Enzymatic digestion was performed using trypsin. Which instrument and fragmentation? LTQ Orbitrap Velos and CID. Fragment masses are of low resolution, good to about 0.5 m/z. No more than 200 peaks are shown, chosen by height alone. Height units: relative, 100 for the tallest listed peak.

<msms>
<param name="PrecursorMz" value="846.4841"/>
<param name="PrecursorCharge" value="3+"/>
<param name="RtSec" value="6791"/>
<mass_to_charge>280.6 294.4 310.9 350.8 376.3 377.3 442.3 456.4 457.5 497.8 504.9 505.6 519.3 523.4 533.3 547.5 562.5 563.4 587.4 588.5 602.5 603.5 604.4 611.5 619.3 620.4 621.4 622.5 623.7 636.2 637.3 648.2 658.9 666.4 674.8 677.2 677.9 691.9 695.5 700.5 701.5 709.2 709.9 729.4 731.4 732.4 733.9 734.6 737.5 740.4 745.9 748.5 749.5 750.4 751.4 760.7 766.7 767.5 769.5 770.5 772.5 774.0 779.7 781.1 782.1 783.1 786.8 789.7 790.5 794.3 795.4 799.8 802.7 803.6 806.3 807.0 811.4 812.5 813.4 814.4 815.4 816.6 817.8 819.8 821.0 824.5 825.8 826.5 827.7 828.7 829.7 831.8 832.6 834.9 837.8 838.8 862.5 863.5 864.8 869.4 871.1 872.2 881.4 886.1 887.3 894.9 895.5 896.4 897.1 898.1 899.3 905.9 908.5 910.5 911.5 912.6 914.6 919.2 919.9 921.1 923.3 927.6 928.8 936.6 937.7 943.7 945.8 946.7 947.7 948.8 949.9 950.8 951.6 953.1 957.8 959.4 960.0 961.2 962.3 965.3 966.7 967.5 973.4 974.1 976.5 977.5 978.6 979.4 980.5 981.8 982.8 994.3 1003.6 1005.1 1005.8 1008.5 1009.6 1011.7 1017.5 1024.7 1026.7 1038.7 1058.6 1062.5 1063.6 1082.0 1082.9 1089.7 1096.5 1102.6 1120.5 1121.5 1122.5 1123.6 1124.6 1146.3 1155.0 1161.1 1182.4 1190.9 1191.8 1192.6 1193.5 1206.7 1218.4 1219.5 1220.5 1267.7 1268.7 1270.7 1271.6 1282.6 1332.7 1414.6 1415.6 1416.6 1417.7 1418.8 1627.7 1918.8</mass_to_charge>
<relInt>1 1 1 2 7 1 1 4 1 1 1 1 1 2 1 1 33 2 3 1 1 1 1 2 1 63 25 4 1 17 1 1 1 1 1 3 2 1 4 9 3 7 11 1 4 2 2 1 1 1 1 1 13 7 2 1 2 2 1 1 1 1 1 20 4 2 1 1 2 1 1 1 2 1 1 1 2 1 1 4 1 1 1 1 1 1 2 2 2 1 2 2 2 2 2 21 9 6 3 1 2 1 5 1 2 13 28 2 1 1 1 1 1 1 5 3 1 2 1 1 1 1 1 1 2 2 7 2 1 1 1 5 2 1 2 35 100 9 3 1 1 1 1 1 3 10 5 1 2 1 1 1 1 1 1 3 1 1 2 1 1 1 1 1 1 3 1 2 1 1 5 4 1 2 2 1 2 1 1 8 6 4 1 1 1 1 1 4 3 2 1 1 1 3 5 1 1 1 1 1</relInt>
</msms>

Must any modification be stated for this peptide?
Yes, it carries a TMT 6/10/11-plex tag on the N-terminus, a TMT 6/10/11-plex tag on K1, methylation on E9 and a TMT 6/10/11-plex tag on K15.

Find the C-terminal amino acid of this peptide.
Residue: lysine (K).

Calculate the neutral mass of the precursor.
Take the m/z, subtract 1.00728, multiply what remains by 3, and you get 2536.430 Da.

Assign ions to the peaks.
376.3 (y(1)) | 377.3 (y(1) M+1) | 456.4 (b(4)++) | 523.4 (y(2)) | 562.5 (b(6)++) | 587.4 (b(1)) | 588.5 (b(1) M+1) | 620.4 (y(3)) | 621.4 (y(3) M+1) | 636.2 (b(7)++) | 700.5 (b(2)) | 701.5 (b(2) M+1) | 709.9 (b(8)++) | 731.4 (y(4)-H2O) | 749.5 (y(4)) | 750.4 (y(4) M+1) | 781.1 (b(9)++) | 814.4 (y(11)++) | 838.8 (b(10)++) | 862.5 (y(5)) | 894.9 (b(11)++) | 911.5 (b(4)) | 912.6 (b(4) M+1) | 959.4 (b(12)++) | 977.5 (y(6)) | 978.6 (y(6) M+1) | 1120.5 (y(7)) | 1121.5 (y(7) M+1) | 1123.6 (b(6)) | 1124.6 (b(6) M+1) | 1267.7 (y(8)) | 1268.7 (y(8) M+1) | 1414.6 (y(9))

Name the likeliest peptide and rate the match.
(tmt)-K(tmt)IPNPDFFE(me)DLEPFK(tmt)
Match confidence: 90%
Alternative assignments: none in contention

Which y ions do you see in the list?
y1, y2, y3, y4, y5, y6, y7, y8, y9 and y11.